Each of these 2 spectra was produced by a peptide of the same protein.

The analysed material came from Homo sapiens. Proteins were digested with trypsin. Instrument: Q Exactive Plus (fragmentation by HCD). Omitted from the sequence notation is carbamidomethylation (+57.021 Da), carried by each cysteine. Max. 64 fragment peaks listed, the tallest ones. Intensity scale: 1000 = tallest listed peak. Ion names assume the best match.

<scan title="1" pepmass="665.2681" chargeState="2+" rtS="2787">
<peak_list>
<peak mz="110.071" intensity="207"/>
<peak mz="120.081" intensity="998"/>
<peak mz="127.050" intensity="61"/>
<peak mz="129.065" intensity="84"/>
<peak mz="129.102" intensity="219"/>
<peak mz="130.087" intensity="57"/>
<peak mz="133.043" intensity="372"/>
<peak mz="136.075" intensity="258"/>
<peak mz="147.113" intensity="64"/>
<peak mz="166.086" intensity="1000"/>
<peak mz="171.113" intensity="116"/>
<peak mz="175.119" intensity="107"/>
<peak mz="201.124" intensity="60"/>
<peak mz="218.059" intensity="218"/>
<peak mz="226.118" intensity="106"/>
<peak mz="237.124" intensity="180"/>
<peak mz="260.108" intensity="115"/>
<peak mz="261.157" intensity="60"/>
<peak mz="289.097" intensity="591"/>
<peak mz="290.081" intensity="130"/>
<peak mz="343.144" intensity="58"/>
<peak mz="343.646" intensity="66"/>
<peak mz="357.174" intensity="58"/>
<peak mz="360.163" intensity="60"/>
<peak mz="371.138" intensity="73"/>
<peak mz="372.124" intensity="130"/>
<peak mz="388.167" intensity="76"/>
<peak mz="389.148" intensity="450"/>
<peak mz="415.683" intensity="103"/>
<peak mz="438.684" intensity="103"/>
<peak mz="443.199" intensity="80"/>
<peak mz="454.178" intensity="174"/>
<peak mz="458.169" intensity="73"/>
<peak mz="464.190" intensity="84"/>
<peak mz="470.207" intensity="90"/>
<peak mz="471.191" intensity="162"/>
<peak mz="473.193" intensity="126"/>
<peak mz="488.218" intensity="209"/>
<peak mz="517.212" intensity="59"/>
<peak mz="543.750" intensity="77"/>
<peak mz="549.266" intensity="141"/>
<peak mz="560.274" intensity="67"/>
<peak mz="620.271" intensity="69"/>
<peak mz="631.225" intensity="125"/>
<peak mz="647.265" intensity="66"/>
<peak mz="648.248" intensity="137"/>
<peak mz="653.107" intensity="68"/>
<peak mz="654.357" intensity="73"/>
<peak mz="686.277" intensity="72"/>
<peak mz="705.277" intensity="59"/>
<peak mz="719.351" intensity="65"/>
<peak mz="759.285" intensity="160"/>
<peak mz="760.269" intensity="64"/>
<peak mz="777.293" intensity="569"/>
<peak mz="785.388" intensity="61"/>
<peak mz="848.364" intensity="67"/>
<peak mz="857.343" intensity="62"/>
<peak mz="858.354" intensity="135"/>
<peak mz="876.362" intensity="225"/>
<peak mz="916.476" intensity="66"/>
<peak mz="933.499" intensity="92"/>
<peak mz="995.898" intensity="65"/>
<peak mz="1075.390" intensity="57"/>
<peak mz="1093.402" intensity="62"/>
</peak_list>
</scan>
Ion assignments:
- 166.09: y1 +F
- 237.12: y2 +A
- 454.18: y4 +CG
- 260.11: b2 +QM
- 389.15: b3 +E
- 488.22: b4 +V
- 648.25: b5 +C
- 777.29: b6 +E
- 876.36: b7 +V
- 1093.40: b9 +CG
- 371.14: b3-H2O
- 372.12: b3-NH3
- 470.21: b4-H2O
- 471.19: b4-NH3
- 631.23: b5-NH3
- 759.29: b6-H2O
- 760.27: b6-NH3
- 858.35: b7-H2O
- 1075.39: b9-H2O
- 848.36: a7
- 129.07: int GA
- 218.06: int CG
- 289.10: int CGA
- 290.08: int CE
- 388.17: int VCGA
- 120.08: immonium F
- 133.04: immonium C(cam)
Rank 1: QMEVCEVCGAF, confident

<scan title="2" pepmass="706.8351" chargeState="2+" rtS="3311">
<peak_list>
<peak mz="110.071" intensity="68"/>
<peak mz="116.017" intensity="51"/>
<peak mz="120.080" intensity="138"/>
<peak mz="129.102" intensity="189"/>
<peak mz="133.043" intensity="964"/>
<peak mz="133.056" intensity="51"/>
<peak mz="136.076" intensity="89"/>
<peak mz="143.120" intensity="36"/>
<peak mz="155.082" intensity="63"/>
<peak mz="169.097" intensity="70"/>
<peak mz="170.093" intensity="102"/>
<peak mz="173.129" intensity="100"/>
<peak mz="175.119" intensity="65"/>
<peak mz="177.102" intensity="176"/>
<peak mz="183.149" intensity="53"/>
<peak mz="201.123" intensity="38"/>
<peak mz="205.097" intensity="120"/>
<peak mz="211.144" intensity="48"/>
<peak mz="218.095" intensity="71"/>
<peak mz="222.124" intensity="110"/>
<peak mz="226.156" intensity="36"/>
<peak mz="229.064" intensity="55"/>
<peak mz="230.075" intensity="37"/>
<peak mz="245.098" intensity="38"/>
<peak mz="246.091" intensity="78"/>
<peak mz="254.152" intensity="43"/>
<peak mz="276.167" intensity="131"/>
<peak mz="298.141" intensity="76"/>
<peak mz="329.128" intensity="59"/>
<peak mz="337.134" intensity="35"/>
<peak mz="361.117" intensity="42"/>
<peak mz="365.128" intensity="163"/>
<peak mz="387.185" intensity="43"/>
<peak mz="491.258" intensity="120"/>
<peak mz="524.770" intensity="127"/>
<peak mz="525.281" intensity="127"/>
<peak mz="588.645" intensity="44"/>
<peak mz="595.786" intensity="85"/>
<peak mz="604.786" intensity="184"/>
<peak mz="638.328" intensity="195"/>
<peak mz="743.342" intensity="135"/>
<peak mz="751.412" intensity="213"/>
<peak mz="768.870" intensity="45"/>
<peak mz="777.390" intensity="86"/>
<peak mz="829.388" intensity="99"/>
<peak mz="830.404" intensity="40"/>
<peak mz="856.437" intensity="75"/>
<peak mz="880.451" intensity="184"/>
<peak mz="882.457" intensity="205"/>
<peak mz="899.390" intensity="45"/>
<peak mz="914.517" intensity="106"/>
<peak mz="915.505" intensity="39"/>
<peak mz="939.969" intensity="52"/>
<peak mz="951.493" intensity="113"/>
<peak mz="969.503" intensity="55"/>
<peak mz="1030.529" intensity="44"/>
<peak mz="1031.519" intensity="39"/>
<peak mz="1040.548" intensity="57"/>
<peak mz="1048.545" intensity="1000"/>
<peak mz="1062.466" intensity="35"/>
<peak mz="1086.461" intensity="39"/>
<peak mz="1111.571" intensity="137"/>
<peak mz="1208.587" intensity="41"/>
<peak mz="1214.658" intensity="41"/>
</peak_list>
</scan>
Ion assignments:
- 175.12: y1 +R
- 276.17: y2 +T
- 491.26: y4 +TN
- 638.33: y5 +F
- 751.41: y6 +L
- 880.45: y7 +E
- 951.49: y8 +A
- 1048.55: y9 +P
- 524.77: y9^2
- 1208.59: y10 +C
- 604.79: y10^2
- 205.10: b2 +GF
- 365.13: b3 +C
- 1030.53: y9-H2O
- 1031.52: y9-NH3
- 595.79: y10-H2O^2
- 177.10: a2
- 337.13: a3
- 169.10: int PA
- 298.14: int PAE
- 329.13: int CPA
- 120.08: immonium F
- 133.04: immonium C(cam)
Rank 1: GFCPAELFTNTR, confident

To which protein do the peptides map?
Luc7-like protein 3 (LUC7L3, O95232).

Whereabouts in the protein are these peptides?
GFCPAELFTNTR (41-52), QMEVCEVCGAF (188-198).

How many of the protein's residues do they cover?
The sequence coverage is 23 of 432 residues, equal to 5%.